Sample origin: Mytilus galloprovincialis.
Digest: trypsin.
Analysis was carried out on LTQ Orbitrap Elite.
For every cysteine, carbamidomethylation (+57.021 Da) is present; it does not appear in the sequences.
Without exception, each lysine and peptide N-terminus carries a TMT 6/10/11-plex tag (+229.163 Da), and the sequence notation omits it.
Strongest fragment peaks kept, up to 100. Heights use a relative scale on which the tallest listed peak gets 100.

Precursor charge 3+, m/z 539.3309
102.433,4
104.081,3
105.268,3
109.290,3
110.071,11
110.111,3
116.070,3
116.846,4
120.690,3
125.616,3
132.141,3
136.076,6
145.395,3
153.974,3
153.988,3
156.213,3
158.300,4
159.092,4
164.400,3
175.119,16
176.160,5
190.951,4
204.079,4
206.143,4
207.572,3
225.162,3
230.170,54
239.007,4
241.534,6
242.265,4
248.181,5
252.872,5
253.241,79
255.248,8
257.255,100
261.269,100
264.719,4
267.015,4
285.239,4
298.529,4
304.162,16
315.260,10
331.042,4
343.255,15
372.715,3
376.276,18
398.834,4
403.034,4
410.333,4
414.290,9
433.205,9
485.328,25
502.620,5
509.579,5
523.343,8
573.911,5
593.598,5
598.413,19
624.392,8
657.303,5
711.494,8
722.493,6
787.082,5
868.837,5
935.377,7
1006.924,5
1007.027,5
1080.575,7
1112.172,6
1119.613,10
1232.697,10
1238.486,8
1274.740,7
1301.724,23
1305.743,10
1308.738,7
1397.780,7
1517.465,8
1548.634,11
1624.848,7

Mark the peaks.
175.119: y1 | 230.170: tag ion | 304.162: y2 | 315.260: a1 | 343.255: b1 | 414.290: b2 | 433.205: y3 | 485.328: b3 | 598.413: b4 | 711.494: b5

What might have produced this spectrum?
LAALLKDEER (prob. 99%)

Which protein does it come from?
Mitofusin (MGAL_10B085406, A0A8B6BT53), residues 496 to 505; the same sequence is also encoded elsewhere (other genes: 1).

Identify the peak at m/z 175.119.
m/z 175.119, ion y1, the last residue (R), charge 1+.

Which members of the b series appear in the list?
b1, b2, b3, b4 and b5.